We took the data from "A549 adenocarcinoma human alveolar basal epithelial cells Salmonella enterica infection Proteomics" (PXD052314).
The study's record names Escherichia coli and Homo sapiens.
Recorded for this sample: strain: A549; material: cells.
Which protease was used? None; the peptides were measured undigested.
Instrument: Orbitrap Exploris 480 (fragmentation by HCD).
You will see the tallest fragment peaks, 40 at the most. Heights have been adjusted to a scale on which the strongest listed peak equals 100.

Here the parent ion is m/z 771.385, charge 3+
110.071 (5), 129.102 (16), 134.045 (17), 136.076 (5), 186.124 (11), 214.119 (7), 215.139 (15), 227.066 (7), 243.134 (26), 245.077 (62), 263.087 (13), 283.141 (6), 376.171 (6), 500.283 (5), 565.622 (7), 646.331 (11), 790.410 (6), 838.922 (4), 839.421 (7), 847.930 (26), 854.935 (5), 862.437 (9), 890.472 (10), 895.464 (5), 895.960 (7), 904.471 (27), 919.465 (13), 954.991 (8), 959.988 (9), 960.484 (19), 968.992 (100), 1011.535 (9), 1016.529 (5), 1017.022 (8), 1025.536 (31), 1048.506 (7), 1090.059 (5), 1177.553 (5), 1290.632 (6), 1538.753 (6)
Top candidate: VNGKTFLEKRYNEDLELED
ID confidence: good
Modifications: none; Formula: C101H158N26O36; Calculated monoisotopic mass: 2311.1332 Da; Intensity explained: 77%; Backbone bonds with an ion: 8 of 18; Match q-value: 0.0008; Protein match: Proteasome subunit alpha type-2 (PSMA2, P25787); Observed mass: 2311.133 Da; Order taken from the database: V1-N2, G3-T5, F6-E13
Assigned peaks: 134.045 y1 | 136.076 Imm-Y | 186.124 a2 | 214.119 b2 | 215.139 internal LE-CO | 243.134 internal LE | 245.077 y2-H2O | 263.087 y2 | 376.171 y3 | 500.283 b5 | 790.410 b13²⁺ | 838.922 b14-H2O²⁺ | 839.421 b14-NH3²⁺ | 847.930 b14²⁺ | 895.464 b15-H2O²⁺ | 895.960 b15-NH3²⁺ | 904.471 b15²⁺ | 959.988 b16-H2O²⁺ | 960.484 b16-NH3²⁺ | 968.992 b16²⁺ | 1016.529 b17-H2O²⁺ | 1017.022 b17-NH3²⁺ | 1025.536 b17²⁺ | 1090.059 b18²⁺